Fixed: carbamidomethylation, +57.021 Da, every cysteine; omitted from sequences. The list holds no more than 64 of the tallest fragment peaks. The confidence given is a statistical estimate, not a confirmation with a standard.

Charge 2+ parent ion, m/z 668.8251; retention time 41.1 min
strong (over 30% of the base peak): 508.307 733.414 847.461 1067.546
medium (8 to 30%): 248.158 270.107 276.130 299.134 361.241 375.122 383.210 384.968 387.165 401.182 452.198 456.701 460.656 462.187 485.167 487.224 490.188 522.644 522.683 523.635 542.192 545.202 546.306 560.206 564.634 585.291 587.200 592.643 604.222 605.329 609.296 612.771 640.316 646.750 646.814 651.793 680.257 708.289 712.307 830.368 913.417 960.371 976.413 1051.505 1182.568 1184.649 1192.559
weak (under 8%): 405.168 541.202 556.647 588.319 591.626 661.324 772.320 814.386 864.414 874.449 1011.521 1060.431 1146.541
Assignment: GPDGYNPQFITK
Confidence: almost certain
Lower-ranked matches: none
Theoretical neutral mass: 1335.6459 Da; Mass error: -7.7 ppm; Explained intensity: 47%; Cleavages seen: 8 of 11; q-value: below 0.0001; Protein match: Putative helicase MOV-10 (MOV10, Q0V8H6); Protein's organism: Bos taurus
Annotated peaks: 248.158: y2, 270.107: b3, 276.130: int. QF, 361.241: y3, 487.224: int. NPQF, 490.188: b5, 508.307: y4, 587.200: b6-NH3, 604.222: b6, 640.316: y11(2+), 733.414: y6, 847.461: y7, 976.413: b9, 1067.546: y9, 1182.568: y10

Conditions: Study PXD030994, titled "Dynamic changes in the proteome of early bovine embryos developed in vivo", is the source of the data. Biological source: Bos taurus. Conditions of this sample: strain: Holstein (donor dams); material: pooled embryos; setting: developed in vivo; time: blastocyst. The proteins underwent trypsin digestion. Run on timsTOF Pro.